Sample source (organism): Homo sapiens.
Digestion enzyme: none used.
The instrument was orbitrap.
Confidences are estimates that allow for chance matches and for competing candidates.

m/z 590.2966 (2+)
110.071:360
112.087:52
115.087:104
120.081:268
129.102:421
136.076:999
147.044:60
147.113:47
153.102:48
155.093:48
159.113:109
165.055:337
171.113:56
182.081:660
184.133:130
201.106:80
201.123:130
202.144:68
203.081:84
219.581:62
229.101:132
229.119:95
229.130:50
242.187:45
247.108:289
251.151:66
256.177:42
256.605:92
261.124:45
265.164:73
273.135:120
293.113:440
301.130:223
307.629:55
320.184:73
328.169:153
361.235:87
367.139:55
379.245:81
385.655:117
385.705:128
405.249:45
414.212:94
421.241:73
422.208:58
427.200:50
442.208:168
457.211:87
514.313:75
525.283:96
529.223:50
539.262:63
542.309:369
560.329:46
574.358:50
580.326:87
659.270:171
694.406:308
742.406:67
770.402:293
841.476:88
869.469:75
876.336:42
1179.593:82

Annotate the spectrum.
182.081 [y(1)]; 242.187 [b(2)]; 379.245 [b(3)]; 542.309 [b(4)]; 320.184 [b(5) 2+]; 770.402 [b(6)]; 385.705 [b(6) 2+]; 869.469 [b(7)]; 293.113 [y(2)-H2O]; 361.235 [b(3)-H2O]; 525.283 [b(4)-NH3]; 514.313 [a(4)]; 742.406 [a(6)]; 841.476 [a(7)]; 1179.593 [precursor]; 201.106 [int. PM-CO]; 201.123 [int. VE-CO]; 229.101 [int. PM]; 229.119 [int. VE]; 251.151 [int. LH]; 261.124 [int. YP]; 273.135 [int. HY-CO]; 301.130 [int. HY]; 328.169 [int. PMV]; 414.212 [int. LHY]; 457.211 [int. PMVE]; 529.223 [int. HYPM]; 110.071 [Imm-H]; 136.076 [Imm-Y]

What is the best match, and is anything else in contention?
#1 KLHYPMVEY	secure

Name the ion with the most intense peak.
mz=136.076; ion=Imm-Y; description=the immonium ion of tyrosine

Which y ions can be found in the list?
y1.

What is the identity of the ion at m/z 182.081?
m/z 182.081 is due to y(1), that is, the last residue (Y), charge 1+.